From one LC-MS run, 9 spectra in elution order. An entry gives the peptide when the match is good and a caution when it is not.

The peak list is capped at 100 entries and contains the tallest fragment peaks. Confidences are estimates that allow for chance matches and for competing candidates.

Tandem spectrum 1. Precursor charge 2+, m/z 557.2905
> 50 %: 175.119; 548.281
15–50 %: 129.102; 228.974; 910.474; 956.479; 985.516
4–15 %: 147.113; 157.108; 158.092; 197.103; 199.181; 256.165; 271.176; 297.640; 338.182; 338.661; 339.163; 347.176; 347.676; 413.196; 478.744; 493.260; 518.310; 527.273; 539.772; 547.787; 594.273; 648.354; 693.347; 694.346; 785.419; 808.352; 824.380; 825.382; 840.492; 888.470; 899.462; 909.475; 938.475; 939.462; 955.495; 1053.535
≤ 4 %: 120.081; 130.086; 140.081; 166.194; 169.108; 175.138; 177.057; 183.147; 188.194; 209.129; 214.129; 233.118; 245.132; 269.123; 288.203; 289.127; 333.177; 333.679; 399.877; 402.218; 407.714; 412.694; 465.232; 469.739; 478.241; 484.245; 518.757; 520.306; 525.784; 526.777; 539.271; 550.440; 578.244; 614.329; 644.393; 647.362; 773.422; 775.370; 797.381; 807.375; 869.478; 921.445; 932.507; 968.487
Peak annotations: {"y1": 175.119, "y2": 288.203, "y4": 518.310, "y5": 647.362, "y8++": 478.241, "b2": 214.129, "b4": 465.232, "b4++": 233.118, "b5": 594.273, "b5++": 297.640, "b6": 693.347, "b6++": 347.176, "b7": 824.380, "b7++": 412.694, "y1-H2O": 157.108, "y1-NH3": 158.092, "y2-NH3": 271.176, "y3-NH3": 402.218, "b2-NH3": 197.103, "b5-NH3++": 289.127, "b6-NH3++": 338.661, "precursor-NH3++": 547.787, "b6-NH3++ isotope": 339.163, "b6++ isotope": 347.676, "b7++ isotope": 413.196, "y8++ isotope": 478.744, "b6 isotope": 694.346, "b7 isotope": 825.382}
Plausible peptides:
1. RGNHEVMLR as its M+2 isotope	0.90
Bond coverage: 7 of 8

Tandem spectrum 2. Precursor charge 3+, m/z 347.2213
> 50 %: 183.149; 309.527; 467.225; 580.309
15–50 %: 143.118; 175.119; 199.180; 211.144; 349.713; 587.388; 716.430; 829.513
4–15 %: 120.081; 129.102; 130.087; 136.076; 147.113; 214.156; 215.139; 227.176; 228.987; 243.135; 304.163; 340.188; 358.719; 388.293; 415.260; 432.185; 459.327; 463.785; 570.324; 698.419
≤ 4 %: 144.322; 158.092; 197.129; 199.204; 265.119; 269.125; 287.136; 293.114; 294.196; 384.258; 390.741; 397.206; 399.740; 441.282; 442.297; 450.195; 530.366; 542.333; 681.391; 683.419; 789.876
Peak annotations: {"y1": 147.113, "y3": 388.293, "y4": 459.327, "y5": 530.366, "y6": 587.388, "y6++": 294.196, "y7": 716.430, "y7++": 358.719, "y8": 829.513, "y8++": 415.260, "y9++": 463.785, "y9+++": 309.527, "b2": 211.144, "y1-H2O": 129.102, "y1-NH3": 130.087, "y7-H2O": 698.419, "y7-H2O++": 349.713, "a2": 183.149, "int. PIE": 340.188, "int. AAK[Methyl]V": 384.258, "int. PIEG": 397.206}
Plausible peptides:
1. IPIEGAAK[Methyl]VK	0.85
2. other	0.15
Bond coverage: 8 of 9

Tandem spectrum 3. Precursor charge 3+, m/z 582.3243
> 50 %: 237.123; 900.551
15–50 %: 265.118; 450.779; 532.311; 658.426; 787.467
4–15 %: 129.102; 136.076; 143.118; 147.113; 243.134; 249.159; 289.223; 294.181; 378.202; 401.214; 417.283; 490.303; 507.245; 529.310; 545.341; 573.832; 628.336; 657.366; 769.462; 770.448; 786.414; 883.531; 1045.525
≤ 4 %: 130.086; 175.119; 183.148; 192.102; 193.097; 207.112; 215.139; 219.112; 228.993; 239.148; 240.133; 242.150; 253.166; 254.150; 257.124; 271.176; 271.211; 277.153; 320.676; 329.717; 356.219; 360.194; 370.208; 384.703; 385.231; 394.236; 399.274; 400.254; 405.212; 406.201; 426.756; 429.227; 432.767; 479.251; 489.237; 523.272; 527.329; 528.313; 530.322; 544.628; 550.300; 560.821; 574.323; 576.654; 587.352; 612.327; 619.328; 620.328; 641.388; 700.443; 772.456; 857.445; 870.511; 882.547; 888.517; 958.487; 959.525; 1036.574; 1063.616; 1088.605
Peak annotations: {"y1": 175.119, "y3": 401.214, "y4": 529.310, "y5": 657.366, "y6": 786.414, "y7": 857.445, "y7++": 429.227, "y8": 958.487, "y9": 1045.525, "y9++": 523.272, "y11++": 628.336, "y14+++": 544.628, "b4": 490.303, "b5": 587.352, "b5++": 294.181, "b6": 700.443, "b7": 787.467, "b7++": 394.236, "b8": 888.517, "b10": 1088.605, "y3-H2O++": 192.102, "y5-NH3++": 320.676, "y6-H2O++": 384.703, "y11-H2O++": 619.328, "b7-H2O": 769.462, "b7-NH3": 770.448, "b7-H2O++": 385.231, "b8-H2O": 870.511, "precursor-NH3+++": 576.654, "immonium Y": 136.076}
Plausible peptides:
1. LK[Methyl]AYPLSTAEQKPER	0.85
2. other	0.15
Bond coverage: 11 of 14

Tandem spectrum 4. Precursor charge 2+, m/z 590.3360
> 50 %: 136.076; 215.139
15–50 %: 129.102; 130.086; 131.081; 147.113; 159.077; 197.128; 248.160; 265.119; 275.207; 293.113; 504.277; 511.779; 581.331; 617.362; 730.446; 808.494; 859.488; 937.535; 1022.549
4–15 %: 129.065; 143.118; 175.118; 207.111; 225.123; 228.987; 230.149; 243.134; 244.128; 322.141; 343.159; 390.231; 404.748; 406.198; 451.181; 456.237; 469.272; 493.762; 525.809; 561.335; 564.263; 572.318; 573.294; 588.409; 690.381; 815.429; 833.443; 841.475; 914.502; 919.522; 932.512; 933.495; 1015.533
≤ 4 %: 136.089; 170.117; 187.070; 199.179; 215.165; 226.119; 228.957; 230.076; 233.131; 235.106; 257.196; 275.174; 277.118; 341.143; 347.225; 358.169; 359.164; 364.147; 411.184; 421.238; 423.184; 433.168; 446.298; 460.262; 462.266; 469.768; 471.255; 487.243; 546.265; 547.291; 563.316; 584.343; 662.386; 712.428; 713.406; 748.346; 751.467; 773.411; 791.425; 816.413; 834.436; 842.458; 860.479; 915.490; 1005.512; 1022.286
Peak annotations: {"y1": 147.113, "y2": 248.160, "y3": 347.225, "y4": 446.298, "y5": 588.409, "y6": 751.467, "y7": 808.494, "y7++": 404.748, "y8": 937.535, "y8++": 469.272, "y9++": 525.809, "b2": 243.134, "b7": 833.443, "b8": 932.512, "y1-H2O": 129.102, "y1-NH3": 130.086, "y2-H2O": 230.149, "y8-H2O": 919.522, "y8-H2O++": 460.262, "b2-H2O": 225.123, "b4-H2O": 411.184, "b7-H2O": 815.429, "b7-NH3": 816.413, "b8-H2O": 914.502, "b8-NH3": 915.490, "a2": 215.139, "precursor-H2O++": 581.331, "int. EG-CO": 159.077, "int. EG": 187.070, "immonium Y": 136.076}
Plausible peptides:
1. EIEGYK[Methyl]VVTK	0.90
Bond coverage: 9 of 9

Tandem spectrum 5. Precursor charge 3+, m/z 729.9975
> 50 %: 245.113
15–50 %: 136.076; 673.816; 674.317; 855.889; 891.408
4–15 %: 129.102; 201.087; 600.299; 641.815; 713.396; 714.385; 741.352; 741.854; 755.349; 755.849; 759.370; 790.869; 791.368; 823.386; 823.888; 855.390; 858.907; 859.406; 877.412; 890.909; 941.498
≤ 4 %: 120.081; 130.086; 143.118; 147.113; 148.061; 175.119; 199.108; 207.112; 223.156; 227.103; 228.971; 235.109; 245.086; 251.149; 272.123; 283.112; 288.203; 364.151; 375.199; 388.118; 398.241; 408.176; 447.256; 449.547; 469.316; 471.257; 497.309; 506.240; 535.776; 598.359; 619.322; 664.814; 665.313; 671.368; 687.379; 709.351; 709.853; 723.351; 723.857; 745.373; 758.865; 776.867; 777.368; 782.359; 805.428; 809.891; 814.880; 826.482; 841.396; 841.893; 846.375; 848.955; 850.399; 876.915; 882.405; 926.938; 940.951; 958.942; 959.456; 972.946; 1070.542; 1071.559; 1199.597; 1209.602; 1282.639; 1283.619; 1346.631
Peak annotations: {"y1": 148.061, "y2": 245.113, "y3": 408.176, "b5": 598.359, "b6": 713.396, "b7": 826.482, "b8": 941.498, "b8++": 471.257, "b9": 1070.542, "b9++": 535.776, "b10": 1199.597, "b10++": 600.299, "b11": 1346.631, "b11++": 673.816, "b12++": 755.349, "b13++": 790.869, "b14++": 855.390, "b15++": 890.909, "y2-H2O": 227.103, "b11-H2O++": 664.814, "b11-NH3++": 665.313, "b13-NH3++": 782.359, "b14-H2O++": 846.375, "b15-NH3++": 882.405, "int. AE": 201.087, "int. YA-CO": 207.112, "int. YA": 235.109, "int. AEA": 272.123, "int. YAE": 364.151, "immonium Y": 136.076, "b11++ isotope": 674.317, "b12++ isotope": 755.849, "b13++ isotope": 791.368, "b14++ isotope": 855.889}
Plausible peptides:
1. K[Methyl]GIREDLDEEM[Oxidation]YAEAYPE	0.40
2. KGIR[Methyl]EDLDEEM[Oxidation]YAEAYPE	0.20
3. KGIRE[Methyl]DLDEEM[Oxidation]YAEAYPE	0.15
4. KGIRED[Methyl]LDEEM[Oxidation]YAEAYPE	0.10
These differ only in where the modification sits.

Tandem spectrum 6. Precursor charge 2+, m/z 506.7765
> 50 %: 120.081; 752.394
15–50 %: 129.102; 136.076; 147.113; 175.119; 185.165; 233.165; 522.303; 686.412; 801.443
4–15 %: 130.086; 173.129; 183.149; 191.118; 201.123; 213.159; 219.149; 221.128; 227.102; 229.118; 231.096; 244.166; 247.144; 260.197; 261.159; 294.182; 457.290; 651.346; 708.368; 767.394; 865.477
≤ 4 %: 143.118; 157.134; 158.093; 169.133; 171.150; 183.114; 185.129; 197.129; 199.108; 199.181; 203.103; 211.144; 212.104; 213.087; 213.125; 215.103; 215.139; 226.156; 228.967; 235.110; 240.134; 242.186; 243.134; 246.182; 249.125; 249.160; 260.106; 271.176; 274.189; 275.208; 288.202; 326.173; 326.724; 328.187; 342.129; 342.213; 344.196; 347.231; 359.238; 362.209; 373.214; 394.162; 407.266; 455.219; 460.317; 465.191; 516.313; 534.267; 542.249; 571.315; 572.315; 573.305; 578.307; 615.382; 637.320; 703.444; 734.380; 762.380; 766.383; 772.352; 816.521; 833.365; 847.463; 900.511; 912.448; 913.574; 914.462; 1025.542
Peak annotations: none
Plausible peptides: no reliable match

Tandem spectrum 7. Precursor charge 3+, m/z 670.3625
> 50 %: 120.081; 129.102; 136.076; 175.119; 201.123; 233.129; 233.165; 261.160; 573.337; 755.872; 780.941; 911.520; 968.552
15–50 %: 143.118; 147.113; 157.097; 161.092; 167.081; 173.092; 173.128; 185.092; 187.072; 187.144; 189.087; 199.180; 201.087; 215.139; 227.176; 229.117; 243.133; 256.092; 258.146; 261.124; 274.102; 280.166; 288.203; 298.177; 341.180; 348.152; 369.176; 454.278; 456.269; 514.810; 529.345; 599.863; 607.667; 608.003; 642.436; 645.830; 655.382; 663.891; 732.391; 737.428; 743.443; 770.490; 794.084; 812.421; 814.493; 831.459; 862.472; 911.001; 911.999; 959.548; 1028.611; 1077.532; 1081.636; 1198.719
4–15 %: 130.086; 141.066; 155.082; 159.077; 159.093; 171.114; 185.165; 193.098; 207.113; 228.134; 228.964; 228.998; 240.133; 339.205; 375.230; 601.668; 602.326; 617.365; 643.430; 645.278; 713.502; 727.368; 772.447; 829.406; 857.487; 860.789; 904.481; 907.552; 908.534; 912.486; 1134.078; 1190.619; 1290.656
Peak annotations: {"y1": 175.119, "y2": 288.203, "y6": 713.502, "y9": 1028.611, "y9++": 514.810, "y11": 1198.719, "y11++": 599.863, "y12++": 663.891, "y13++": 737.428, "y14++": 780.941, "y15++": 862.472, "y16++": 911.001, "y16+++": 607.667, "b2": 189.087, "y12-NH3++": 655.382, "a2": 161.092, "a3": 258.146, "int. GLG": 228.134, "immonium F": 120.081, "immonium Y": 136.076, "y16+++ isotope": 608.003}
Plausible peptides:
1. TSPYSFQGLGEEGLK[Methyl]ILR	0.80
2. other	0.20

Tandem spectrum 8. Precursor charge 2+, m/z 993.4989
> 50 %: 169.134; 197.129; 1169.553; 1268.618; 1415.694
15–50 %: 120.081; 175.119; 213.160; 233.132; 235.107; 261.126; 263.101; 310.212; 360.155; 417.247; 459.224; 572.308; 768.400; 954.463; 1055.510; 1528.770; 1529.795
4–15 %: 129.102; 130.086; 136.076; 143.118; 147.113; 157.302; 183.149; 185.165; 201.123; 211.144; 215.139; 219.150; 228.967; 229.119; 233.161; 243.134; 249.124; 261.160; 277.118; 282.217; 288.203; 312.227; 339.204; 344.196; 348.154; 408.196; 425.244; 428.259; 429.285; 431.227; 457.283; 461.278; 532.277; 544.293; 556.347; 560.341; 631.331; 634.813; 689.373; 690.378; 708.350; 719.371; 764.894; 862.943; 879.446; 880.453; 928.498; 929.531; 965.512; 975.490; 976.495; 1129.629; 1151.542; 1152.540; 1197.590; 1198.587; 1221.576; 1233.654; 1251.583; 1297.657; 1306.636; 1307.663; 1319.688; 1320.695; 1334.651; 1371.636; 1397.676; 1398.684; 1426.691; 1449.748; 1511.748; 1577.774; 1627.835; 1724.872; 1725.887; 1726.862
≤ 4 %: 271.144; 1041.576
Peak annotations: {"y1": 147.113, "y4": 461.278, "y5": 560.341, "y6": 689.373, "y12": 1319.688, "y14": 1577.774, "y15": 1724.872, "y15++": 862.943, "b2": 261.126, "b3": 408.196, "y1-H2O": 129.102, "y1-NH3": 130.086, "b2-CH4SO": 197.129, "b3-CH4SO": 344.196, "a2": 233.132, "immonium F": 120.081, "y6 isotope": 690.378, "y12 isotope": 1320.695, "y15 isotope": 1725.887}
Plausible peptides:
1. M[Oxidation]IFEESTDTLLEVNSLK as its M+1 isotope	0.35
2. other	0.65

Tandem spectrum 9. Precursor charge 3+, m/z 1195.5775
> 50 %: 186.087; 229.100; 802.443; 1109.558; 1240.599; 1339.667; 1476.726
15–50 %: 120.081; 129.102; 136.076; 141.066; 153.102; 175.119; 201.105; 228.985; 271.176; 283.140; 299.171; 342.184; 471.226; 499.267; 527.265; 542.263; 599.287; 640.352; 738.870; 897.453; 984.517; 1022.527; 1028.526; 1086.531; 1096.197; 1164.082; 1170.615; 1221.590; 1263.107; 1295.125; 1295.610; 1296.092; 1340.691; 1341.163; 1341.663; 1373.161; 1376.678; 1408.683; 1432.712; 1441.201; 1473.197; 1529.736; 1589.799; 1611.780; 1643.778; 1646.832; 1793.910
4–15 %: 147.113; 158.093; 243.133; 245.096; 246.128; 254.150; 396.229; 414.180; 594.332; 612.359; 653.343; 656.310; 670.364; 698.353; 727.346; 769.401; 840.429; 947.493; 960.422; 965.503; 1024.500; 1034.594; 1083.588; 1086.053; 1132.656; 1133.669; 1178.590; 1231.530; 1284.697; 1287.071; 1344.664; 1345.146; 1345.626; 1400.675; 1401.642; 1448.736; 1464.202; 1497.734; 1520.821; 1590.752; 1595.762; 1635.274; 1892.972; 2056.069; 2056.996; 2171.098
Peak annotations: {"y1": 175.119, "y8": 802.443, "y9": 965.503, "y10": 1022.527, "y11": 1109.558, "y12": 1240.599, "y13": 1339.667, "y14": 1476.726, "y14++": 738.870, "y15": 1589.799, "y16": 1646.832, "y17": 1793.910, "y18": 1892.972, "y19++": 1028.526, "y22++": 1164.082, "b3": 186.087, "b4": 299.171, "b5": 396.229, "b6": 527.265, "b7": 640.352, "b8": 769.401, "b9": 840.429, "b10": 897.453, "y9-H2O": 947.493, "b14-H2O": 1295.610, "a3": 158.093, "a4": 271.176, "a6": 499.267, "a7": 612.359, "int. PM-CO": 201.105, "int. PM": 229.100, "int. IE": 243.133, "int. LPM": 342.184, "int. PMIE": 471.226, "int. PMIEA": 542.263, "int. PMIEAG": 599.287, "immonium F": 120.081, "immonium Y": 136.076}
Plausible peptides:
1. GGALPMIEAGVMEGVDYVFGLHVMSGYPSGTLATR as its M+2 isotope	0.90
Bond coverage: 22 of 34

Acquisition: Experimental condition: organism: Metallosphaera javensis and Candidatus Micrarchaeota ARM-1; material: whole cells; treatment: co-culture with symbiont ARM-1. The digest was prepared with trypsin. These are HCD spectra acquired on Orbitrap Exploris 480.